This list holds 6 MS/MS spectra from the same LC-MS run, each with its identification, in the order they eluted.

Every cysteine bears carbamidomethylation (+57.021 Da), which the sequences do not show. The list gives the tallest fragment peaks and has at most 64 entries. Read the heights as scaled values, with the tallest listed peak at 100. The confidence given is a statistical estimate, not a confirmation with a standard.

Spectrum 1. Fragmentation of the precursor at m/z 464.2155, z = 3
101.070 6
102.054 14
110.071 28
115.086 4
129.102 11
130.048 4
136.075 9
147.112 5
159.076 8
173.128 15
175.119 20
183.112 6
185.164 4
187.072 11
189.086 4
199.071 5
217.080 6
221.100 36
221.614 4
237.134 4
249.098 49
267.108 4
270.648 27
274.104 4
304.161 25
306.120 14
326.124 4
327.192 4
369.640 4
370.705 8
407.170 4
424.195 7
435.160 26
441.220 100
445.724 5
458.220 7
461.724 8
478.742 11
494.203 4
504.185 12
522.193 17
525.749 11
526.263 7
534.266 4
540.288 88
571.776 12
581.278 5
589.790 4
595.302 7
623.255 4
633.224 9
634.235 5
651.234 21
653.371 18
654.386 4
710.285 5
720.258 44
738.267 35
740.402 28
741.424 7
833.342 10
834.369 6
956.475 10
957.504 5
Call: [-17.0265]-QHGESESIVHER - firm
Precursor error: -1.9 ppm
Intensity explained: 82%
Order taken from the database: Q1-H2
Annotation:
101.070 6 Imm-Q
102.054 14 Imm-E
110.071 28 Imm-H
115.086 4 ?
129.102 11 ?
130.048 4 ?
136.075 9 ?
147.112 5 ?
159.076 8 int(GE-CO)
173.128 15 ?
175.119 20 y1+
183.112 6 ?
185.164 4 ?
187.072 11 int(GE)
189.086 4 int(ES-CO)
199.071 5 int(ES-H2O)
217.080 6 int(ES)
221.100 36 a2+
221.614 4 ?
237.134 4 int(VH)
249.098 49 b2+
267.108 4 int(HE)
270.648 27 y4++
274.104 4 int(GES)
304.161 25 y2+
306.120 14 b3+
326.124 4 b6++
327.192 4 y5++
369.640 4 b7++
370.705 8 y6++
407.170 4 ?
424.195 7 y3-NH3+
435.160 26 b4+
441.220 100 y3+
445.724 5 ?
458.220 7 ?
461.724 8 ?
478.742 11 y8++
494.203 4 ?
504.185 12 b5-H2O+
522.193 17 b5+
525.749 11 ?
526.263 7 ?
534.266 4 ?
540.288 88 y4+
571.776 12 y10++
581.278 5 ?
589.790 4 ?
595.302 7 ?
623.255 4 ?
633.224 9 b6-H2O+
634.235 5 ?
651.234 21 b6+
653.371 18 y5+
654.386 4 ?
710.285 5 ?
720.258 44 b7-H2O+
738.267 35 b7+
740.402 28 y6+
741.424 7 ?
833.342 10 b8-H2O+
834.369 6 ?
956.475 10 y8+
957.504 5 ?

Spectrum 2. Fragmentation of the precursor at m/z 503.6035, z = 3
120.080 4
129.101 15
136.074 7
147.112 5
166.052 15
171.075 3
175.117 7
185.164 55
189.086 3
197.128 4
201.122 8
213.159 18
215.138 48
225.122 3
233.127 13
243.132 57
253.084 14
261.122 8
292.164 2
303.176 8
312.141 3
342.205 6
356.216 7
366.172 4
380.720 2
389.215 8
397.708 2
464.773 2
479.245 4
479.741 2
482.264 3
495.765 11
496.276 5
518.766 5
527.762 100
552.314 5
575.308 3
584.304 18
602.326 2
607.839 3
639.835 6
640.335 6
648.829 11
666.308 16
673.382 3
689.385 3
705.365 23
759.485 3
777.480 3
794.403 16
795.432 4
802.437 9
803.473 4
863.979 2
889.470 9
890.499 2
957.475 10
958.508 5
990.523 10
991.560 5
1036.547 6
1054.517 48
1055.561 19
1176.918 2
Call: VLEIPYKGKDLSM[+15.9949] - firm
Precursor error: -4.6 ppm
Intensity explained: 76%
Order taken from the database: G8-D10
Annotation:
120.080 4 ?
129.101 15 ?
136.074 7 Imm-Y
147.112 5 ?
166.052 15 y1+
171.075 3 ?
175.117 7 ?
185.164 55 a2+
189.086 3 y2-CH4SO+
197.128 4 ?
201.122 8 int(LS)
213.159 18 b2+
215.138 48 int(LE-CO)
225.122 3 int(LE-H2O)
233.127 13 int(PY-CO)
243.132 57 int(LE)
253.084 14 y2+
261.122 8 int(PY)
292.164 2 int(YK)
303.176 8 ?
312.141 3 ?
342.205 6 b3+
356.216 7 int(LEI)
366.172 4 y3+
380.720 2 ?
389.215 8 int(PYK)
397.708 2 y7++
464.773 2 ?
479.245 4 ?
479.741 2 ?
482.264 3 ?
495.765 11 y9-CH4SO++
496.276 5 ?
518.766 5 ?
527.762 100 y9++
552.314 5 ?
575.308 3 ?
584.304 18 y10++
602.326 2 ?
607.839 3 ?
639.835 6 ?
640.335 6 ?
648.829 11 y11++
666.308 16 y6+
673.382 3 ?
689.385 3 ?
705.365 23 y12++
759.485 3 ?
777.480 3 ?
794.403 16 y7+
795.432 4 ?
802.437 9 ?
803.473 4 ?
863.979 2 ?
889.470 9 ?
890.499 2 ?
957.475 10 y8+
958.508 5 ?
990.523 10 y9-CH4SO+
991.560 5 ?
1036.547 6 ?
1054.517 48 y9+
1055.561 19 ?
1176.918 2 ?

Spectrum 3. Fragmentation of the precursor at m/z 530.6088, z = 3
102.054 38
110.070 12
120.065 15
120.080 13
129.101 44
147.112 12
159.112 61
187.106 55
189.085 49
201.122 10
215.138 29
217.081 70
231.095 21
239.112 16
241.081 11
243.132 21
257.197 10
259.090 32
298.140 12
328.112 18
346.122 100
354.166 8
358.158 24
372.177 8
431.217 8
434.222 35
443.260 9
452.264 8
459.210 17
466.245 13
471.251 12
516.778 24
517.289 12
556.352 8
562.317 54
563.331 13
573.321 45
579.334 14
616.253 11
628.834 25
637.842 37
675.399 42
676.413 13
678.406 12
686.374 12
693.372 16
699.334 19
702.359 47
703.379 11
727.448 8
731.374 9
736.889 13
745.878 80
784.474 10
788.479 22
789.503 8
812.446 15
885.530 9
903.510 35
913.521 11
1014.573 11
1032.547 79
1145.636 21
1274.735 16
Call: VSEEIEDIIKKGET - firm
Precursor error: -9.4 ppm
Intensity explained: 72%
Order taken from the database: K11-E13
Annotation:
102.054 38 y1-H2O+
110.070 12 ?
120.065 15 y1+
120.080 13 ?
129.101 44 ?
147.112 12 ?
159.112 61 a2+
187.106 55 b2+
189.085 49 int(SE-CO)
201.122 10 ?
215.138 29 int(EI-CO)
217.081 70 int(SE)
231.095 21 y2-H2O+
239.112 16 ?
241.081 11 int(EE-H2O)
243.132 21 int(EI)
257.197 10 int(KK)
259.090 32 int(EE)
298.140 12 b3-H2O+
328.112 18 int(SEE-H2O)
346.122 100 int(SEE)
354.166 8 ?
358.158 24 int(IED)
372.177 8 ?
431.217 8 ?
434.222 35 y4+
443.260 9 int(KKGE)
452.264 8 ?
459.210 17 ?
466.245 13 ?
471.251 12 ?
516.778 24 y9++
517.289 12 ?
556.352 8 ?
562.317 54 y5+
563.331 13 ?
573.321 45 y10++
579.334 14 ?
616.253 11 ?
628.834 25 y11-H2O++
637.842 37 y11++
675.399 42 y6+
676.413 13 ?
678.406 12 ?
686.374 12 ?
693.372 16 ?
699.334 19 ?
702.359 47 y12++
703.379 11 ?
727.448 8 ?
731.374 9 ?
736.889 13 ?
745.878 80 y13++
784.474 10 ?
788.479 22 y7+
789.503 8 ?
812.446 15 ?
885.530 9 ?
903.510 35 y8+
913.521 11 ?
1014.573 11 ?
1032.547 79 y9+
1145.636 21 y10+
1274.735 16 ?

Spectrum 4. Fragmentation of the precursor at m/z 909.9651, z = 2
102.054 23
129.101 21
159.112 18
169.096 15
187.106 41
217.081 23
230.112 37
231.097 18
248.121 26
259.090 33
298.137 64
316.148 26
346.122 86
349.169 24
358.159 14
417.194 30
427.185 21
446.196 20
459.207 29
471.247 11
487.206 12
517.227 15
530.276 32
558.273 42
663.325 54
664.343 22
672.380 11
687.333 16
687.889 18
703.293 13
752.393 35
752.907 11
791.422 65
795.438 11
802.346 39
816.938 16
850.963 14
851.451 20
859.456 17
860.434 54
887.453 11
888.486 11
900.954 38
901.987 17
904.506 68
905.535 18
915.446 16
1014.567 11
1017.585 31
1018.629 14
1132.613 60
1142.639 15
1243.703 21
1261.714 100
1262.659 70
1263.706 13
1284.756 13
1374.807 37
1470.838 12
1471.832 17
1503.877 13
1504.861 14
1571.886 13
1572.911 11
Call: VSEEIEDIIKKGETQT - firm
Precursor error: -5.6 ppm
Intensity explained: 59%
Order taken from the database: E4-I5, K11-E13, Q15-T16
Annotation:
102.054 23 y1-H2O+
129.101 21 ?
159.112 18 a2+
169.096 15 b2-H2O+
187.106 41 b2+
217.081 23 int(SE)
230.112 37 y2-H2O+
231.097 18 y2-NH3+
248.121 26 y2+
259.090 33 int(EE)
298.137 64 b3-H2O+
316.148 26 b3+
346.122 86 int(SEE)
349.169 24 y3+
358.159 14 int(IED)
417.194 30 ?
427.185 21 b4-H2O+
446.196 20 ?
459.207 29 int(SEEI)
471.247 11 ?
487.206 12 ?
517.227 15 y5-H2O+
530.276 32 a5+
558.273 42 b5+
663.325 54 y6+
664.343 22 ?
672.380 11 ?
687.333 16 ?
687.889 18 ?
703.293 13 ?
752.393 35 y13++
752.907 11 ?
791.422 65 y7+
795.438 11 ?
802.346 39 b7+
816.938 16 ?
850.963 14 ?
851.451 20 ?
859.456 17 ?
860.434 54 y15++
887.453 11 ?
888.486 11 ?
900.954 38 precursor-H2O++
901.987 17 ?
904.506 68 y8+
905.535 18 ?
915.446 16 ?
1014.567 11 ?
1017.585 31 y9+
1018.629 14 ?
1132.613 60 y10+
1142.639 15 ?
1243.703 21 ?
1261.714 100 ?
1262.659 70 ?
1263.706 13 ?
1284.756 13 ?
1374.807 37 ?
1470.838 12 ?
1471.832 17 ?
1503.877 13 ?
1504.861 14 ?
1571.886 13 ?
1572.911 11 ?

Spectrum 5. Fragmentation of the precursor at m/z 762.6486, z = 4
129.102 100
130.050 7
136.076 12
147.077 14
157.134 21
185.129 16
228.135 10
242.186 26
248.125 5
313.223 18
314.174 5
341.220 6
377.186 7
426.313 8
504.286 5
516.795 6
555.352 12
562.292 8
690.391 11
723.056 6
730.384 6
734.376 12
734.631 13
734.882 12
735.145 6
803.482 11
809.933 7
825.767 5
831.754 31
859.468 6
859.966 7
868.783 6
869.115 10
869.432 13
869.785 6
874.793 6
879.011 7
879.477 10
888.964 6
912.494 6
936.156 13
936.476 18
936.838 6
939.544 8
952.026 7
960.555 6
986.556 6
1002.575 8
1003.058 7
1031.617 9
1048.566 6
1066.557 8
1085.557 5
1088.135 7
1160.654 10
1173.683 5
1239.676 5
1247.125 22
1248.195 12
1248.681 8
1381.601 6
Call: LKAIEPNDYTGKVSEEIEDIIKKGETQ - good
Precursor error: -1.9 ppm
Intensity explained: 30%
Order taken from the database: L1-K2, P6-D8, Y9-I21, K23-E25
Annotation:
129.102 100 ?
130.050 7 y1-NH3+
136.076 12 Imm-Y
147.077 14 y1+
157.134 21 ?
185.129 16 ?
228.135 10 ?
242.186 26 b2+
248.125 5 y2+
313.223 18 b3+
314.174 5 int(AIE)
341.220 6 ?
377.186 7 ?
426.313 8 b4+
504.286 5 ?
516.795 6 ?
555.352 12 b5+
562.292 8 y5+
690.391 11 y6+
723.056 6 y19+++
730.384 6 ?
734.376 12 ?
734.631 13 ?
734.882 12 ?
735.145 6 ?
803.482 11 ?
809.933 7 ?
825.767 5 ?
831.754 31 y22+++
859.468 6 ?
859.966 7 ?
868.783 6 ?
869.115 10 ?
869.432 13 ?
869.785 6 ?
874.793 6 ?
879.011 7 ?
879.477 10 ?
888.964 6 ?
912.494 6 ?
936.156 13 y25+++
936.476 18 ?
936.838 6 ?
939.544 8 ?
952.026 7 ?
960.555 6 ?
986.556 6 ?
1002.575 8 ?
1003.058 7 ?
1031.617 9 ?
1048.566 6 ?
1066.557 8 ?
1085.557 5 ?
1088.135 7 ?
1160.654 10 ?
1173.683 5 ?
1239.676 5 ?
1247.125 22 y22++
1248.195 12 ?
1248.681 8 ?
1381.601 6 ?

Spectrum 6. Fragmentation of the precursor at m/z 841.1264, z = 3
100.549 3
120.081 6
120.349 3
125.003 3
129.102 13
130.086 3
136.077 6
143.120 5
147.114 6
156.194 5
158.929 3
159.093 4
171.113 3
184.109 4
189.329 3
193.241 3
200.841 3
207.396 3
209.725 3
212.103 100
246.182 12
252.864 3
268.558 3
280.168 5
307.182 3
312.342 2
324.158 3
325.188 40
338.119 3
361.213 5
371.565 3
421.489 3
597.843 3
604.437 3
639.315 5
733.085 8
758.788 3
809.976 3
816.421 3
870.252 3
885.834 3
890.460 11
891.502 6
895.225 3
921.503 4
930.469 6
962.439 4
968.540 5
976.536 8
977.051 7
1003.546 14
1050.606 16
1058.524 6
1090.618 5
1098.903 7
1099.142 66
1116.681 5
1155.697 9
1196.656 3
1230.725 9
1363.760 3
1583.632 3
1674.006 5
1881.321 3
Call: PNLPPETVDSLKNILTSNNIDVK - good
Precursor error: +5.5 ppm
Intensity explained: 42%
Order taken from the database: P1-N2, P4-I14, T16-I20
Annotation:
100.549 3 ?
120.081 6 ?
120.349 3 ?
125.003 3 ?
129.102 13 y1-H2O+
130.086 3 y1-NH3+
136.077 6 ?
143.120 5 ?
147.114 6 y1+
156.194 5 ?
158.929 3 ?
159.093 4 ?
171.113 3 ?
184.109 4 a2+
189.329 3 ?
193.241 3 ?
200.841 3 ?
207.396 3 ?
209.725 3 ?
212.103 100 b2+
246.182 12 y2+
252.864 3 ?
268.558 3 ?
280.168 5 ?
307.182 3 ?
312.342 2 ?
324.158 3 int(PPE)
325.188 40 b3+
338.119 3 ?
361.213 5 y3+
371.565 3 ?
421.489 3 ?
597.843 3 ?
604.437 3 ?
639.315 5 ?
733.085 8 ?
758.788 3 ?
809.976 3 ?
816.421 3 ?
870.252 3 ?
885.834 3 ?
890.460 11 y8+
891.502 6 ?
895.225 3 ?
921.503 4 ?
930.469 6 ?
962.439 4 ?
968.540 5 ?
976.536 8 ?
977.051 7 ?
1003.546 14 y9+
1050.606 16 ?
1058.524 6 ?
1090.618 5 ?
1098.903 7 ?
1099.142 66 ?
1116.681 5 ?
1155.697 9 ?
1196.656 3 ?
1230.725 9 ?
1363.760 3 ?
1583.632 3 ?
1674.006 5 ?
1881.321 3 ?

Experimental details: The specimen is from Homo sapiens. Precursor fragmentation: HCD.